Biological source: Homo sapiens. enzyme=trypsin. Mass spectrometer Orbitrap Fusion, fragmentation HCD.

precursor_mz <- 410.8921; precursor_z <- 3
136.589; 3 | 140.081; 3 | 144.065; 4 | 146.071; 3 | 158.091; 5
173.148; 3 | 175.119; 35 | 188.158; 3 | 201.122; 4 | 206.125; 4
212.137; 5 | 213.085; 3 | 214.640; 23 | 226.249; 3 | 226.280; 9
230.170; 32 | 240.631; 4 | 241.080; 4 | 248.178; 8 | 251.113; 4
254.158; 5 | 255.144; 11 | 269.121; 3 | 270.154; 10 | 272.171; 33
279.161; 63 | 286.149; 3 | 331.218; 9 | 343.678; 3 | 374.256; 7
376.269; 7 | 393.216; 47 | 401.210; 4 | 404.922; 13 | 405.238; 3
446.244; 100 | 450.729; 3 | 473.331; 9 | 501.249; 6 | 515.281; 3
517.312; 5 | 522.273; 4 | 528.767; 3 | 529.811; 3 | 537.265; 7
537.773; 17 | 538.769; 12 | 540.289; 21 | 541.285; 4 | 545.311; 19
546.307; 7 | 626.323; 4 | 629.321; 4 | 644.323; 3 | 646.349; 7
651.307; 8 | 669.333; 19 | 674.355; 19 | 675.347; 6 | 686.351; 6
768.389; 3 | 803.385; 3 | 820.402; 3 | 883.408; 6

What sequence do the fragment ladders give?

Neutral mass 1229.654 Da (precursor m/z 410.8921, 3+).

We read the y series from the C-terminus, starting from water plus a proton (19.018):
y1 175.119: +156.101 = R
y2 272.171: +97.052 = P
y 686.351: +414.180 = a gap, left open
Taking the last y ion from MH+ leaves 544.31 = a gap, left open

b fragments, read from the N-terminus, starting with one proton (1.007):
b1 331.218: +330.211 = T with the terminal +229.16
b2 446.244: +115.026 = D
b3 545.311: +99.067 = V
b4 674.355: +129.044 = E

The complement of y 272.171 lies 285.14 from b 674.355: a gap (could be E + R, or V + W, in either order)

So far the sequence reads (tmt)-TDVE[gap 285.14]PR, with masses in place of the unread parts.

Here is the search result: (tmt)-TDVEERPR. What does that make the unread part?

The gap of 285.14 is ER, calculated 285.144.
The peptide's calculated mass is 1229.657 Da.

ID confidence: 99%
Annotation: 175.119 is y1+; 272.171 is y2+; 136.589 is y2++; 214.640 is y3++; 279.161 is y4++; 686.351 is y5+; 343.678 is y5++; 393.216 is y6++; 450.729 is y7++; 331.218 is b1+; 446.244 is b2+; 545.311 is b3+; 674.355 is b4+; 158.091 is y1-NH3+; 255.144 is y2-NH3+; 206.125 is y3-NH3++; 540.289 is y4-NH3+; 270.154 is y4-H2O++; 669.333 is y5-NH3+; 517.312 is a3+; 286.149 is int ER; 230.170 is cleaved tag